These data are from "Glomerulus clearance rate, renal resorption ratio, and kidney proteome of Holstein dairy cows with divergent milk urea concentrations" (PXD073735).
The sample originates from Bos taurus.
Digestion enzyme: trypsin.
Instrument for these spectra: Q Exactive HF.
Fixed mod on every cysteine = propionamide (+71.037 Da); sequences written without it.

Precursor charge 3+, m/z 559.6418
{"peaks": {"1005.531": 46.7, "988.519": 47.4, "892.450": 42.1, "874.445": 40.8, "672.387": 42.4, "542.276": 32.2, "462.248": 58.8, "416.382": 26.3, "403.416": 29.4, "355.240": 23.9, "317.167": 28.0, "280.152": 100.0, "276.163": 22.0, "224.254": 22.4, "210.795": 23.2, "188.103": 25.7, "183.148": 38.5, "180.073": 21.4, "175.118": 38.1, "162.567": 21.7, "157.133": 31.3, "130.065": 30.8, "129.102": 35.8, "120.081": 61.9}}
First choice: LLGPNAGPDGLIPWTR
Confidence: fairly confident, 90%
PTMs: none
Formula: C77H121N21O21
Cleavages seen: 6 of 15
Measured neutral mass: 1675.904 Da
Residues the ladder does not order: L1-G10
Explained peaks:
175.118 y1
276.163 y2
462.248 y3
280.152 y4++
892.450 b10
1005.531 b11
542.276 y4-NH3
874.445 b10-H2O